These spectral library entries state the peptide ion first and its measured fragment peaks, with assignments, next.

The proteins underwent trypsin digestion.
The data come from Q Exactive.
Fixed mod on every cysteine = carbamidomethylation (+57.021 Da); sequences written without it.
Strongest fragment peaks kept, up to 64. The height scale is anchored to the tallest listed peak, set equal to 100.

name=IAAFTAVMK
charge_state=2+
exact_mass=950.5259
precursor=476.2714
               m/e relative abundance         annotation
            69.071                  2
            70.066                  7
            72.081                  6             imm. V
            73.332                  1
            84.081                  6          imm. K-17
            86.097                100           imm. L/I
            87.056                  5
            92.507                  2
           102.055                  2
           102.128                  2
           104.046                  1
           104.053                  3             imm. M
           107.050                  1
           110.071                  2
           120.081                 13             imm. F
           129.102                 16            y(1)-18
           130.087                  2            y(1)-17
           136.076                  7
           137.108                  8
           143.081                  2            int(AA)
           147.113                 13               y(1)
           157.134                 27               a(2)
           173.092                  2            int(TA)
           185.129                 32               b(2)
           191.118                  2
           204.134                  2
           209.129                 27
           227.140                  5
           256.165                  2               b(3)
           267.063                  2
           278.154                  9               y(2)
           288.099                  1
           302.151                  2           int(AVM)
           308.089                  3
           320.159                  2           int(AFT)
           321.921                  8
           337.997                  6
           339.932                  8
           343.941                  6
           355.961                  2
           363.943                  2
           364.926                 12
           365.473                  1
           371.476                  2
           373.189                  3
           377.223                  2               y(3)
           380.018                  6
           391.198                  2          int(AAFT)
           403.013                  2
           444.225                  2
           444.857                  1
           448.259                  2               y(4)
           459.221                  2
           462.236                  3
           464.280                  1
           468.764                  1
           490.262                  5
           495.837                  6
           549.300                  5               y(5)
           589.314                  2
           696.373                  9               y(6)
           767.415                 29               y(7)
           769.413                  2
           838.449                 23               y(8)
Reliability: 99%